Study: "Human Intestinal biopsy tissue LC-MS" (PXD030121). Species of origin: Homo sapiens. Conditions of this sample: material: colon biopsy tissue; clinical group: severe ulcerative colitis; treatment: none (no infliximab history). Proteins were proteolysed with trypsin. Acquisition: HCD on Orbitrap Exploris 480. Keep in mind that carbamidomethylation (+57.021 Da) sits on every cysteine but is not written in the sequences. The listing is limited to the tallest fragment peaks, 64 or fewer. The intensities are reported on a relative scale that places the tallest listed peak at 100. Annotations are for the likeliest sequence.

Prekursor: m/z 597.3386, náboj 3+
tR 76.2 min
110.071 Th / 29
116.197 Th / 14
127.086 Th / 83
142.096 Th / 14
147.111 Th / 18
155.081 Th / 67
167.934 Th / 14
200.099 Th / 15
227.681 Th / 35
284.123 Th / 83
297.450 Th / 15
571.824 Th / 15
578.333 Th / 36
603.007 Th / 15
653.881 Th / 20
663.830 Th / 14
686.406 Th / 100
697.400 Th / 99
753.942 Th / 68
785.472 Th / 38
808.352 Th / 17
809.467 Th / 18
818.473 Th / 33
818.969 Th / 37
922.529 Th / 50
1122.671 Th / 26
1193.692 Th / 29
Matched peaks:
m/z 147.11: y1 +K
m/z 686.41: y6
m/z 785.47: y7 +V
m/z 922.53: y8 +H
m/z 1193.69: y11 +ASI
m/z 653.88: y12^2+ +L
m/z 697.40: y13^2+ +S
m/z 753.94: y14^2+ +L
m/z 818.47: y15^2+ +E
m/z 578.33: y16^3+ +P
m/z 155.08: b2 +GP
m/z 284.12: b3 +E
m/z 809.47: y15-18^2+
m/z 127.09: a2
m/z 110.07: imm. H
m/z 818.97: y15^2+ isotope
Peptide call: GPELSLASIHVPLESIK (firm)
Mods: none; Chemical formula: C81H136N20O25; Monoisotopic mass: 1788.9985 Da; Explained intensity: 81%; Bond coverage: 10 of 16; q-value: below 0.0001; Measured neutral mass: 1788.994 Da; Order not shown by the fragments: A7-I9, P12-I16